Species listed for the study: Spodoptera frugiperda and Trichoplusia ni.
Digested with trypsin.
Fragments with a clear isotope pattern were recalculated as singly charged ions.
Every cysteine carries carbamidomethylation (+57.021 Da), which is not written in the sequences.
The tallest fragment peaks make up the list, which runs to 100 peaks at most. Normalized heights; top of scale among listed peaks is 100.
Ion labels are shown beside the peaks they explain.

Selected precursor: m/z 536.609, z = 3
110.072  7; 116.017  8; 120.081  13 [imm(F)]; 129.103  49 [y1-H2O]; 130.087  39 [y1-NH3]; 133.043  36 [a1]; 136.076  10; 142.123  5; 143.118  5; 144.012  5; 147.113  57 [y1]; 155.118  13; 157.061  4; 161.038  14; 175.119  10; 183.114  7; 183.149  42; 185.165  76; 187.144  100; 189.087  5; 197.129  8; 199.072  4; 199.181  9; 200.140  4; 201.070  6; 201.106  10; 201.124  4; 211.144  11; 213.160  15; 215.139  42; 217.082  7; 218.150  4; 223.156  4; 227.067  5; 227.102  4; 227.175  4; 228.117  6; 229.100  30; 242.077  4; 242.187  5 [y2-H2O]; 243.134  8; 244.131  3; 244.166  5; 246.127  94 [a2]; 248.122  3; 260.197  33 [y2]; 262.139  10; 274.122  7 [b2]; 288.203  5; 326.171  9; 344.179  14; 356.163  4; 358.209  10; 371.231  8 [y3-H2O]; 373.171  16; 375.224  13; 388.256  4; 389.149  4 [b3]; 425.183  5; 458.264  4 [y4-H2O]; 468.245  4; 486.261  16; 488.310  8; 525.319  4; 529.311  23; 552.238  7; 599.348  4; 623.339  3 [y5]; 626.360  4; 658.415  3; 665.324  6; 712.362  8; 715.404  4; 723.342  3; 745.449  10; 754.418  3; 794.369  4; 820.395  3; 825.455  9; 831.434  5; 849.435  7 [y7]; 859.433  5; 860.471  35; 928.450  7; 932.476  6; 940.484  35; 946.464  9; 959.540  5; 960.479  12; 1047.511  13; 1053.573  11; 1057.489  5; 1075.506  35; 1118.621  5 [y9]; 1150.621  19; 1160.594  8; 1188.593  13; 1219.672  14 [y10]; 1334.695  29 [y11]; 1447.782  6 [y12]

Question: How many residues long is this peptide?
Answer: 13 amino acid residues.

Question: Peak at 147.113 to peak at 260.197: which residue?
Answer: The match is leucine or isoleucine (L/I): gap 113.084, residue mass 113.084.

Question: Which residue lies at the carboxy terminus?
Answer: K (lysine).

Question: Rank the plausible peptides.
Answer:
#1 CLDTLRPEFSELK - firm, 99%

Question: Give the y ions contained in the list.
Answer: y1, y2, y5, y7, y9, y10, y11 and y12.

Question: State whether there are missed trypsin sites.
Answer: There are none.

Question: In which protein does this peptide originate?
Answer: Protein FAM50 homolog (LOC118263846, A0A2H1WS75, Spodoptera frugiperda), residues 238 to 250 (not unique: other genes encoding it, 1).